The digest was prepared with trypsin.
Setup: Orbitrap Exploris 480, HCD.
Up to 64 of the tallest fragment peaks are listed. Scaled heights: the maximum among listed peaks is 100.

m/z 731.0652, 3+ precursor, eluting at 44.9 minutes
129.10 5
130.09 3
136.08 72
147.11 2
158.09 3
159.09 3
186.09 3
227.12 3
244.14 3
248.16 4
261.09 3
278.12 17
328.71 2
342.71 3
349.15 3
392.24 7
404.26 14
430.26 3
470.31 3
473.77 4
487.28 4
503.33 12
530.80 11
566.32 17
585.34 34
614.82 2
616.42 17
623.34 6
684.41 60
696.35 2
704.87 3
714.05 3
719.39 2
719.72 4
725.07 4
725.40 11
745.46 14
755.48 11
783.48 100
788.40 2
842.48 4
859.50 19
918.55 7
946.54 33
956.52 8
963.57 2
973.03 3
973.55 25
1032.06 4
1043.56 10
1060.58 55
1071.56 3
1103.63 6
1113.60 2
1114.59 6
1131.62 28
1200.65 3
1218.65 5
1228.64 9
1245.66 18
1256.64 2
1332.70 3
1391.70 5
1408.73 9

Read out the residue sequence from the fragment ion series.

With a charge of 3+, the precursor at m/z 731.0652 amounts to 2190.174 Da as a neutral molecule.

Reading from the C-terminal end, the y series starts at water plus a proton (19.018):
y1 147.11: +128.09 = K
y2 248.16: +101.05 = T
y3 404.26: +156.10 = R
y4 503.33: +99.07 = V
y5 616.42: +113.09 = L/I
y6 745.46: +129.04 = E
y7 859.50: +114.04 = N
y8 973.55: +114.05 = N
y(n) 1245.66: +272.11 = a gap (residues unknown)
y(n) 1408.73: +163.07 = Y
From the last y ion to the whole peptide (MH+): 782.45 = a gap (residues unknown)

Series: b; read from: N-terminus; start: a proton (1.007):
b2 244.14: +243.13 = possibly D + K, or R + S
b4 470.31: +226.17 = tentatively L/I + L/I
b5 585.34: +115.03 = D
b6 684.41: +99.07 = V
b7 783.48: +99.07 = V
b8 946.54: +163.06 = Y
b9 1060.58: +114.04 = N
b10 1131.62: +71.04 = A
b11 1218.65: +87.03 = S
b12 1332.70: +114.05 = N

Reading, N- to C-terminus: [243.13][226.17]DVVYNASNNELVRTK (unresolved stretches are given as masses). Each L may be isoleucine.

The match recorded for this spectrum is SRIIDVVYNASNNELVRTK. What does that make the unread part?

- SR: calculated 243.133, observed 243.13
- II: calculated 226.168, observed 226.17
Total: 2190.176 Da calculated, 2190.174 Da from the precursor.

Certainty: 99%
Assigned peaks: {"129.10": "y1-H2O", "130.09": "y1-NH3", "136.08": "immonium Y", "147.11": "y1", "158.09": "internal-NA-CO", "186.09": "internal-NA", "227.12": "b2-NH3", "244.14": "b2", "248.16": "y2", "278.12": "internal-YN", "342.71": "b6++", "349.15": "internal-YNA", "392.24": "b7++", "404.26": "y3", "430.26": "y7++", "470.31": "b4", "473.77": "b8++", "487.28": "y8++", "503.33": "y4", "530.80": "b9++", "566.32": "b10++", "585.34": "b5", "614.82": "y11-NH3++", "616.42": "y5", "623.34": "y11++", "684.41": "b6", "696.35": "y12-NH3++", "704.87": "y12++", "725.07": "prec-H2O+++", "725.40": "prec-NH3+++", "745.46": "y6", "755.48": "a7", "783.48": "b7", "788.40": "b14++", "842.48": "y7-NH3", "859.50": "y7", "918.55": "a8", "946.54": "b8", "956.52": "y8-NH3", "973.55": "y8", "1043.56": "b9-NH3", "1060.58": "b9", "1103.63": "a10", "1113.60": "b10-H2O", "1114.59": "b10-NH3", "1131.62": "b10", "1200.65": "b11-H2O", "1218.65": "b11", "1228.64": "y11-NH3", "1245.66": "y11", "1332.70": "b12", "1391.70": "y12-NH3", "1408.73": "y12"}